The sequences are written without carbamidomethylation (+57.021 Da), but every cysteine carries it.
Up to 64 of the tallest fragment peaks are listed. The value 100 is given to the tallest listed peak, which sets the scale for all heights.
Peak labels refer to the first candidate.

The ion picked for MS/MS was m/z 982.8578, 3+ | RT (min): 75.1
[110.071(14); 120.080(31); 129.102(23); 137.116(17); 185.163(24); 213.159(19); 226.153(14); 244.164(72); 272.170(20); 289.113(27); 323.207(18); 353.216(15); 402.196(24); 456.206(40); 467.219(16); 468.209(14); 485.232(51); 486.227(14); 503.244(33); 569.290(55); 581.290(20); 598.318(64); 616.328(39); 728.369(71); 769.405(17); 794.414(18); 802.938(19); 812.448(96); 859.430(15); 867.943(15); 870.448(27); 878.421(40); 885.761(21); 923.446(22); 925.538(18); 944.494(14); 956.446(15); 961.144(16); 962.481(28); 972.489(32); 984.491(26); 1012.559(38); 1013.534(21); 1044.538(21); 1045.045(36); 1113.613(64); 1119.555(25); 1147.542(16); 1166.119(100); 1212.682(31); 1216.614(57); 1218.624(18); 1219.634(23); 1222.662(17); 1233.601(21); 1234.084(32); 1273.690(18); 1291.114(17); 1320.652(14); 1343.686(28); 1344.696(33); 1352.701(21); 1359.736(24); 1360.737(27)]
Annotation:
mz,ion
244.16,y2 +PK
812.45,y7
925.54,y8 +L
1012.56,y9 +S
1113.61,y10 +T
1212.68,y11 +V
1359.74,y12 +F
1166.12,y20 2+
1222.66,y21 2+ +L
289.11,b3 +SSN
402.20,b4 +L
503.24,b5 +T
616.33,b6 +L
1343.69,b12
794.41,b14 2+ +PF
867.94,b15 2+ +F
129.10,y1-H2O
226.15,y2-H2O
485.23,b5-H2O
598.32,b6-H2O
859.43,b15-NH3 2+
323.21,internal-PPK
456.21,internal-PDDK
569.29,internal-PDDKI
728.37,internal-PPKYNQ
120.08,imm F
1344.70,b12 isotope
1360.74,y12 isotope
Peptide candidates:
1. SSNLTLPPKYNQPFFVTSLPDDKIPK | 0.90
PTMs: none | Calculated monoisotopic mass: 2945.5539 Da | Mass error: -0.8 ppm | Bonds covered: 12 of 25 | Precursor neutral mass: 2945.552 Da | Residues the ladder does not order: S1-N3, P7-Q12, P13-F14, P20-I24, P25-K26

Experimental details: The origin of the sample is Homo sapiens. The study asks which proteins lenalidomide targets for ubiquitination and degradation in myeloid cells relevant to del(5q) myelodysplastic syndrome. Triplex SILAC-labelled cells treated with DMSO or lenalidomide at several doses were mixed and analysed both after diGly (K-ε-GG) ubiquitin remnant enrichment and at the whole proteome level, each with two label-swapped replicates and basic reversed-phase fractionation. Conditions of this sample: extract: whole proteome; method: triplex SILAC (light/medium/heavy), basic reversed-phase fractionation, Q Exactive; silac mix: light lenalidomide 1 uM, medium lenalidomide 10 uM, heavy DMSO; fraction: 20. The proteins were cleaved with trypsin. The data were collected using HCD fragmentation.